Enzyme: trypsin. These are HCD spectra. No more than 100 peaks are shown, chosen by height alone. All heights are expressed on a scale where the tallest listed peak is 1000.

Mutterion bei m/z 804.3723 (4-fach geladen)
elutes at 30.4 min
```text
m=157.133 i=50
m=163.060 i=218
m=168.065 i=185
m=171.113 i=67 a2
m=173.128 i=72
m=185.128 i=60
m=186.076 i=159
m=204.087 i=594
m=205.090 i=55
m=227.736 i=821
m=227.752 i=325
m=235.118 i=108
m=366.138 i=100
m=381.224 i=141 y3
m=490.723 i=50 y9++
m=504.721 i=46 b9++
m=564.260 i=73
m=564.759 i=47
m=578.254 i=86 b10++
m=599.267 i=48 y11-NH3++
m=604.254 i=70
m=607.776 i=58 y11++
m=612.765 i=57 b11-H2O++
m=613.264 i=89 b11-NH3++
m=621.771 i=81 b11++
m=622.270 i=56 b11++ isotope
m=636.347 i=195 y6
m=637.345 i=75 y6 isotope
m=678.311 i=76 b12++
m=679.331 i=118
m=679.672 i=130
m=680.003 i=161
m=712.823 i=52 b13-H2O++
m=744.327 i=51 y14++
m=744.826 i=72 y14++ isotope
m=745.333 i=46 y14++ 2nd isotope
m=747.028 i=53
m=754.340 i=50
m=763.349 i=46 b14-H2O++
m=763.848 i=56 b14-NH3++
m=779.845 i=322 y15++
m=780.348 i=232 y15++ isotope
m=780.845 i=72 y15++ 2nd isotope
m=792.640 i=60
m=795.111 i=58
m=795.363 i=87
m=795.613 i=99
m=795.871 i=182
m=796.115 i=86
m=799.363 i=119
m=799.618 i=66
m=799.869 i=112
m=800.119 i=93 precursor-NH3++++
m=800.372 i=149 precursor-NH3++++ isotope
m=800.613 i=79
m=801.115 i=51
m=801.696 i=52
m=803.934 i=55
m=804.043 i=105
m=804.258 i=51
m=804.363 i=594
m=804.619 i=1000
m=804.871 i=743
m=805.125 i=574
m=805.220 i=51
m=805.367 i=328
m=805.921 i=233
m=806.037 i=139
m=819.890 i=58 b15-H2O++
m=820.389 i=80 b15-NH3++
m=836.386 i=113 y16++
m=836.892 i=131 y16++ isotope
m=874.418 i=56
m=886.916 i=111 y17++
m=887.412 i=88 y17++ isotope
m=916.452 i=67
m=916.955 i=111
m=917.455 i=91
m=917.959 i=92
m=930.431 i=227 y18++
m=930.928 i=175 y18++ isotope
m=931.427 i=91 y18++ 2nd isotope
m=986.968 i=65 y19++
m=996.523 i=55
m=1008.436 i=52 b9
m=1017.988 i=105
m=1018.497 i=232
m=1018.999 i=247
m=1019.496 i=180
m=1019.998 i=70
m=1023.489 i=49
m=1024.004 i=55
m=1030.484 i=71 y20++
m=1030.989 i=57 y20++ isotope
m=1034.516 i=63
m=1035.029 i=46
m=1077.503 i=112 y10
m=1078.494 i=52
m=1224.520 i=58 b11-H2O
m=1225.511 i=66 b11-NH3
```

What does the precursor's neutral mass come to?
Applying (m/z − 1.00728) × 4 yields 3213.460 Da.

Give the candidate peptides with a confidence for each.
TPSELHNDNFSLSTIAEGSHPNDDPSAPHK
Chance of being right: 99%